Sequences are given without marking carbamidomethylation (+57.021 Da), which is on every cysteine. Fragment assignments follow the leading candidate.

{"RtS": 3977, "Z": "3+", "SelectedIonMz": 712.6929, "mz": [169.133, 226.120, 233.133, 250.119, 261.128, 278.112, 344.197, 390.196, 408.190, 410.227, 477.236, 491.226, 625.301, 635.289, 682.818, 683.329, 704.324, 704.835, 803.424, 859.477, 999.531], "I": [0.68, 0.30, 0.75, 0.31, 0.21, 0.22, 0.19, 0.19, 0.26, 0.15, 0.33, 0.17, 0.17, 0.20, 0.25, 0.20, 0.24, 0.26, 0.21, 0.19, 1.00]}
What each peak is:
* 999.53 = y10
* 233.13 = a2
* 477.24 = y5
* 408.19 = b3
* 803.42 = y8
* 261.13 = b2
* 344.20 = b3-64
* 390.20 = y4
Putative peptide: M(+15.99)LFSGDEVNKPVNVLSGGEK - 90%
Molecular formula: C92H150N24O32S
Precursor error: +0.0 ppm
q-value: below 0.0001
Protein: ABC transporter, ATP-binding protein (SPD_2057, A0A0H2ZME2)
Taxon: Streptococcus pneumoniae

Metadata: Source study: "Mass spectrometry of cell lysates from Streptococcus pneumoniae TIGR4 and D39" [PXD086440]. Species listed for the study: Streptococcus pneumoniae TIGR4 and Streptococcus pneumoniae D39. The sample: strain: TIGR4; genotype: wild type; material: cell lysate; extract: size-exclusion fractions 4-5, >10 kDa, SDS-PAGE band. Proteins were subjected to digestion with trypsin. For these measurements the instrument was Q Exactive HF.